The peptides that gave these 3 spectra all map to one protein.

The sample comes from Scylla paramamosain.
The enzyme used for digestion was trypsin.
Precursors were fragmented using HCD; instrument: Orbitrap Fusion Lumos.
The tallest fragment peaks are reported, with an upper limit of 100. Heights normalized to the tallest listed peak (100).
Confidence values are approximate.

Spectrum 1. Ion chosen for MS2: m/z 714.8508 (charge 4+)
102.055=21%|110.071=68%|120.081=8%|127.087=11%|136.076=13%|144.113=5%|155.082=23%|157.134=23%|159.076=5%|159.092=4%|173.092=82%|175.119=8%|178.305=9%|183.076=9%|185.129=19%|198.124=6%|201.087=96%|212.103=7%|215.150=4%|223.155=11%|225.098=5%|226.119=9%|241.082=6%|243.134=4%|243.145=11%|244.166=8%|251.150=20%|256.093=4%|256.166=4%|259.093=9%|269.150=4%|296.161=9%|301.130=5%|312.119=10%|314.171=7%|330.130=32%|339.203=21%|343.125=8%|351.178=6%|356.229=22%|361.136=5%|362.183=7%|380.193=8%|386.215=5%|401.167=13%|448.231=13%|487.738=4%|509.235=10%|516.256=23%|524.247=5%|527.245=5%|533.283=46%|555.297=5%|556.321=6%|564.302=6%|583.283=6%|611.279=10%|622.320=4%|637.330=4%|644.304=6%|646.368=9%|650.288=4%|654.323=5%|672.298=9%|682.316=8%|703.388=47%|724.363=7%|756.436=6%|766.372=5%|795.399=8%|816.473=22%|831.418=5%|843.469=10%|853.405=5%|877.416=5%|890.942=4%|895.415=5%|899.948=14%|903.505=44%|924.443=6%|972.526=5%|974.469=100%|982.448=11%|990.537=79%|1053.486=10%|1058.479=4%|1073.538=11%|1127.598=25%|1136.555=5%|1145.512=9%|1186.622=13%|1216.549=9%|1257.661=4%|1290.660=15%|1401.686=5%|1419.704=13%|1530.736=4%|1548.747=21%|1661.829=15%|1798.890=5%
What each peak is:
mz,ion
533.283,y4
646.368,y5 +L
703.388,y6 +G
816.473,y7 +L
903.505,y8 +S
990.537,y9 +S
1127.598,y10 +H
564.302,y10++
1290.660,y11 +Y
1419.704,y12 +E
1548.747,y13 +E
1661.829,y14 +L
831.418,y14++
1798.890,y15 +H
899.948,y15++
1136.555,y20++
201.087,b2 +AE
330.130,b3 +E
401.167,b4 +A
516.256,y4-NH3
972.526,y9-H2O
555.297,y10-H2O++
1401.686,y12-H2O
1530.736,y13-H2O
890.942,y15-H2O++
183.076,b2-H2O
312.119,b3-H2O
173.092,a2
157.134,internal AL-CO
159.076,internal AS
185.129,internal AL
212.103,internal PN
223.155,internal LH-CO
225.098,internal HS
241.082,internal EE-H2O
243.134,internal EL
251.150,internal LH
256.166,internal ALA
259.093,internal EE
296.161,internal EAL-H2O
301.130,internal YH
314.171,internal EAL
361.136,internal SGSE
362.183,internal ELH-H2O
380.193,internal ELH
509.235,internal HLEE
102.055,immonium E
110.071,immonium H
120.081,immonium F
136.076,immonium Y
Suggested sequence: AEEALASGSELHLEEYHSSLGLPNRF
Estimated confidence: 99%
Alternatives: none in contention

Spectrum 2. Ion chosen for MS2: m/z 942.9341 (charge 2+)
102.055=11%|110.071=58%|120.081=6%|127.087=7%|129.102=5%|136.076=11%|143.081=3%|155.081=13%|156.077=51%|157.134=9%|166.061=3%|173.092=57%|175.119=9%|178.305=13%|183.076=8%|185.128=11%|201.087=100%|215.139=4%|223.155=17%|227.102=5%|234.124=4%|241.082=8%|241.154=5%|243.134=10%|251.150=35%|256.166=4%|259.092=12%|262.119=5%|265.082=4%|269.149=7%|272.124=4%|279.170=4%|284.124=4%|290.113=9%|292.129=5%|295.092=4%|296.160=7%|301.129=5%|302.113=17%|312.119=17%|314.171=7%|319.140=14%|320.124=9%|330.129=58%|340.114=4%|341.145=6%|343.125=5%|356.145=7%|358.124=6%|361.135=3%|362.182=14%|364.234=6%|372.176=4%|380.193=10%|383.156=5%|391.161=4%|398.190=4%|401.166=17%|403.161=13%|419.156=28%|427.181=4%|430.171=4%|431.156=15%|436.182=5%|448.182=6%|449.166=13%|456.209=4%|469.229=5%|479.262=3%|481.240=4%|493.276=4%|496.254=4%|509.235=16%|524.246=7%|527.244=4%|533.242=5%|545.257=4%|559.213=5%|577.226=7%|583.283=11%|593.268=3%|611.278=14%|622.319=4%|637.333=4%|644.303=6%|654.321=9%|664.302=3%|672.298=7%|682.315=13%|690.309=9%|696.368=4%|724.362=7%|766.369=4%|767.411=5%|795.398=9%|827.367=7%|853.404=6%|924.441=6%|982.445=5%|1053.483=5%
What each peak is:
mz,ion
156.077,y1 +H
319.140,y2 +Y
448.182,y3 +E
577.226,y4 +E
690.309,y5 +L
827.367,y6 +H
201.087,b2 +AE
330.129,b3 +E
401.166,b4 +A
301.129,y2-H2O
430.171,y3-H2O
559.213,y4-H2O
672.298,y5-H2O
183.076,b2-H2O
312.119,b3-H2O
383.156,b4-H2O
173.092,a2
157.134,internal AL-CO
185.128,internal AL
215.139,internal EL-CO
223.155,internal LH-CO
241.082,internal EE-H2O
243.134,internal EL
251.150,internal LH
256.166,internal ALA
259.092,internal EE
296.160,internal EAL-H2O
314.171,internal EAL
361.135,internal SGSE
362.182,internal ELH-H2O
364.234,internal LHL
372.176,internal LEE
380.193,internal ELH
493.276,internal ELHL
509.235,internal HLEE
102.055,immonium E
110.071,immonium H
136.076,immonium Y
Suggested sequence: AEEALASGSELHLEEYH
Estimated confidence: 99%
Alternatives: none in contention

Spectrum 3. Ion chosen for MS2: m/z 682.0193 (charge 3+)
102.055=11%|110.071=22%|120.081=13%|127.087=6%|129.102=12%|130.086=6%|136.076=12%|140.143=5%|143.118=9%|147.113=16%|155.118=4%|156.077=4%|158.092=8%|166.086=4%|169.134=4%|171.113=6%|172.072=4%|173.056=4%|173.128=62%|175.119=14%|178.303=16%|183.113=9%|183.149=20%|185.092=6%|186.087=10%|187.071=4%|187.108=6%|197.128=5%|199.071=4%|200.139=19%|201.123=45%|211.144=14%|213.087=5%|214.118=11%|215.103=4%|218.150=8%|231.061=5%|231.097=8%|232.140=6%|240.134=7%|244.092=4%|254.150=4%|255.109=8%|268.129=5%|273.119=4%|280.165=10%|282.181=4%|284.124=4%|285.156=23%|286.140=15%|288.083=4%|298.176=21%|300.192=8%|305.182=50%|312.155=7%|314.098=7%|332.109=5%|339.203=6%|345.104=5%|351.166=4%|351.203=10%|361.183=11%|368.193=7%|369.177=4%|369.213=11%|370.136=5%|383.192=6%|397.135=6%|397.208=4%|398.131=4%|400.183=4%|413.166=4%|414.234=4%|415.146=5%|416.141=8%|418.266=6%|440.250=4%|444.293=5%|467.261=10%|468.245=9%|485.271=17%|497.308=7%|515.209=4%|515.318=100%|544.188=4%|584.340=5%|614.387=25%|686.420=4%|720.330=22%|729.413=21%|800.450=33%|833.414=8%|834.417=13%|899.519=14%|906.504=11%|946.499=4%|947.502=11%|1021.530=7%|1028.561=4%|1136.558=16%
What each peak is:
mz,ion
147.113,y1 +K
218.150,y2 +A
305.182,y3 +S
418.266,y4 +I
515.318,y5 +P
614.387,y6 +V
729.413,y7 +D
800.450,y8 +A
899.519,y9 +V
1028.561,y10 +E
201.123,b2 +SL
300.192,b3 +V
414.234,b4 +N
485.271,b5 +A
584.340,b6 +V
129.102,y1-H2O
130.086,y1-NH3
200.139,y2-H2O
497.308,y5-H2O
183.113,b2-H2O
282.181,b3-H2O
397.208,b4-NH3
467.261,b5-H2O
468.245,b5-NH3
173.128,a2
143.118,internal AV-CO
158.092,internal NA-CO
169.134,internal VP-CO
171.113,internal AV
183.149,internal PI-CO
186.087,internal NA
187.071,internal AD
187.108,internal VD-CO
197.128,internal VP
211.144,internal PI
213.087,internal TE-H2O
214.118,internal VN
215.103,internal VD
231.061,internal DD
231.097,internal TE
280.165,internal PIS-H2O
285.156,internal VNA
286.140,internal AVD
298.176,internal PIS
312.155,internal DVP
314.098,internal DDT-H2O
332.109,internal DDT
369.213,internal PISA
383.192,internal ADVP
400.183,internal NAVD
102.055,immonium E
Suggested sequence: SLVNAVDDTTEVADVPISAK
Estimated confidence: 99%
Alternatives: none in contention

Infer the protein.
Hemocyanin subunit 1 (A0A0U1ZVT9).

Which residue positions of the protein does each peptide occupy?
SLVNAVDDTTEVADVPISAK (455-474), AEEALASGSELHLEEYH (566-582), AEEALASGSELHLEEYHSSLGLPNRF (566-591).

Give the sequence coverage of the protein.
The protein has 676 residues and they cover 46 of them (7%).